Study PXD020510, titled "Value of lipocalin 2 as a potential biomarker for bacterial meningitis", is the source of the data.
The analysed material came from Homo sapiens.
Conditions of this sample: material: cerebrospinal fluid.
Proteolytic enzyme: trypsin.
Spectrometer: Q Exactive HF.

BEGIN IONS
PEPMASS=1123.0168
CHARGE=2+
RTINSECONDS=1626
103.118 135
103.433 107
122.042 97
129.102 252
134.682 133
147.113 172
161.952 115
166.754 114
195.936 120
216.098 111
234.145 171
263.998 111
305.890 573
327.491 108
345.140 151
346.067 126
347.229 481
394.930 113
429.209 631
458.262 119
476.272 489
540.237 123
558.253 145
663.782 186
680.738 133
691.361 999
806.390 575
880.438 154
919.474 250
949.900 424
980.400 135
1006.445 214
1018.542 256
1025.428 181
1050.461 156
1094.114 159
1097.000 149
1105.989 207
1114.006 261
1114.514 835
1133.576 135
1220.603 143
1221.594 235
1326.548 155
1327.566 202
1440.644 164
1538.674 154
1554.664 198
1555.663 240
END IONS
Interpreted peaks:
147.113	y1 +K
234.145	y2 +S
347.229	y3 +L
476.272	y4 +E
691.361	y6 +SQ
806.390	y7 +D
919.474	y8 +I
1018.542	y9 +V
1133.576	y10 +D
1220.603	y11 +S
429.209	b4
558.253	b5 +E
1025.428	b9
1326.548	b12 +SDV
663.782	b12^2+
1554.664	b14 +ID
949.900	b17^2+ +SQE
1006.445	b18^2+ +L
129.102	y1-H2O
458.262	y4-H2O
1050.461	y19-NH3^2+
540.237	b5-H2O
1114.006	p-H2O^2+
216.098	int. SQ
345.140	int. SQE
1555.663	b14 isotope
Rank 1: KANDESNEHSDVIDSQELSK
ID confidence: very high
Calculated monoisotopic mass: 2244.0142 Da
Source protein: Osteopontin (SPP1, P10451)
Protein's organism: Homo sapiens
Neutral mass: 2244.019 Da
Stretches of unproven order: K1-D4, S6-H9, S15-Q16